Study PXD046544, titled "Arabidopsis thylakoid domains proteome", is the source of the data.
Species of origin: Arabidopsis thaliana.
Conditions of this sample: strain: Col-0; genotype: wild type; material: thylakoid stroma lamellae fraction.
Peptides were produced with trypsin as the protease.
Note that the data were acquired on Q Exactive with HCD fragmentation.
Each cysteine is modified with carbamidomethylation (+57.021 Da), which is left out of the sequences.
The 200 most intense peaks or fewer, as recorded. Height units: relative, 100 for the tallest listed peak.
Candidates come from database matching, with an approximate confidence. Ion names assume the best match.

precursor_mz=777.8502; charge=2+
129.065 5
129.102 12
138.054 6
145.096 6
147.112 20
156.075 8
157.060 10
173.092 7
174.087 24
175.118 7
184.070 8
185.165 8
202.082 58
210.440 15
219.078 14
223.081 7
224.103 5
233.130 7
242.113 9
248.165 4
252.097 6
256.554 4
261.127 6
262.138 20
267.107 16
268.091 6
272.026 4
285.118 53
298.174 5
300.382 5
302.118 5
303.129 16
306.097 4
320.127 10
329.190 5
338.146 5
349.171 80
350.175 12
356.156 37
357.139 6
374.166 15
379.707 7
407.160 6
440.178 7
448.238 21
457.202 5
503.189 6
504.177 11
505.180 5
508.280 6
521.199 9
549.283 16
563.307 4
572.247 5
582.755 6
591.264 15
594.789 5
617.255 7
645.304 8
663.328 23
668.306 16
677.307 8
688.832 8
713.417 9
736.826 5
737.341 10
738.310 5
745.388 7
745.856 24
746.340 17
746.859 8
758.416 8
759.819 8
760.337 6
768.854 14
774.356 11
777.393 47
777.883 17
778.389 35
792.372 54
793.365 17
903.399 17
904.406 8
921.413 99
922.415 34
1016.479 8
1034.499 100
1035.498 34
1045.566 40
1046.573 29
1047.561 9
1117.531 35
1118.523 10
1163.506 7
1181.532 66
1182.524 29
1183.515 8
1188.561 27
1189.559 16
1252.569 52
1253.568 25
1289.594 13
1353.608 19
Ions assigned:
147.11	y1 +K
262.14	y2 +D
349.17	y3 +S
448.24	y4 +V
549.28	y5 +T
663.33	y6 +N
792.37	y7 +E
921.41	y8 +E
1034.50	y9 +L
1181.53	y10 +M[Oxidation]
591.26	y10++
1252.57	y11 +A
1353.61	y12 +T
677.31	y12++
202.08	b2 +NS
303.13	b3 +T
374.17	b4 +A
521.20	b5 +M[Oxidation]
129.10	y1-H2O
774.36	y7-H2O
903.40	y8-H2O
1016.48	y9-H2O
1117.53	y10-CH4SO
582.76	y10-NH3++
1188.56	y11-CH4SO
668.31	y12-H2O++
184.07	b2-H2O
285.12	b3-H2O
356.16	b4-H2O
357.14	b4-NH3
457.20	b5-CH4SO
503.19	b5-H2O
504.18	b5-NH3
617.26	b6-NH3
174.09	a2
145.10	int TA-CO
173.09	int TA
219.08	int AM[Oxidation]
233.13	int M[Oxidation]L-CO
261.13	int M[Oxidation]L
302.12	int TAM[Oxidation]-H2O
320.13	int TAM[Oxidation]
407.16	int STAM[Oxidation]
350.18	y3 iso1
505.18	b5-NH3 iso1
904.41	y8-H2O iso1
922.42	y8 iso1
1035.50	y9 iso1
1189.56	y11-CH4SO iso1
1253.57	y11 iso1
Assignment: NSTAM[Oxidation]LEENTVSDK, 99%
Modified residues: oxidation on M5; Monoisotopic mass: 1553.6879 Da; Error: -1.3 ppm; Cleavages seen: 12 of 13; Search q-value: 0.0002; Measured neutral mass: 1553.686 Da